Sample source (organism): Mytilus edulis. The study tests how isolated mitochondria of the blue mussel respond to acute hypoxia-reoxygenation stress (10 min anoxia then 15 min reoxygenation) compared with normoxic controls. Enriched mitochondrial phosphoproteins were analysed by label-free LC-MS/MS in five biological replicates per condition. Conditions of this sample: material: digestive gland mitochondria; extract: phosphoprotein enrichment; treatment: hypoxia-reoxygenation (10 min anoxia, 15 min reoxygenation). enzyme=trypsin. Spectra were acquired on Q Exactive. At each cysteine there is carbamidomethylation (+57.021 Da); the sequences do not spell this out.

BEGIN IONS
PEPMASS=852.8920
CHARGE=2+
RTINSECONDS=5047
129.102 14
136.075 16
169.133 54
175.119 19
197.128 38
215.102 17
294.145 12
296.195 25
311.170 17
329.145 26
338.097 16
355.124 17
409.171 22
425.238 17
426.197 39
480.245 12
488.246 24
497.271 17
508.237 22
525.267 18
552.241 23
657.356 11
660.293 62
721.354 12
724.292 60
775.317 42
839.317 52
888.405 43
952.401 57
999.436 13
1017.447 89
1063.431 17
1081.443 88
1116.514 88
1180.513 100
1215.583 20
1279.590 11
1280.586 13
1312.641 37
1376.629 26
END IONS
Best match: VDNPVVELDGDEM(ox)TR, 0.99
Elemental formula: C69H113N19O29S
Theoretical neutral mass: 1703.7672 Da
Precursor mass error: +1.3 ppm
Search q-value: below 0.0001
Source protein: Isocitrate dehydrogenase [NADP] (MEDL_67662, A0A8S3VHW6)
Measured neutral mass: 1703.769 Da
Order taken from the database: V1-D2, G10-D11, E12-T14
Ions assigned:
* 169.133 = int(PV-CO)
* 175.119 = y1
* 197.128 = int(PV)
* 215.102 = b2
* 296.195 = int(PVV)
* 311.170 = int(NPV)
* 329.145 = b3
* 409.171 = b4-NH3
* 425.238 = int(PVVE)
* 426.197 = b4
* 488.246 = y4-CH4SO
* 497.271 = a5
* 508.237 = b5-NH3
* 525.267 = b5
* 552.241 = y4
* 660.293 = y6-CH4SO
* 724.292 = y6
* 775.317 = y7-CH4SO
* 839.317 = y7
* 888.405 = y8-CH4SO
* 952.401 = y8
* 1017.447 = y9-CH4SO
* 1063.431 = y9-H2O
* 1081.443 = y9
* 1116.514 = y10-CH4SO
* 1180.513 = y10
* 1215.583 = y11-CH4SO
* 1279.590 = y11
* 1280.586 = y11 13C
* 1312.641 = y12-CH4SO
* 1376.629 = y12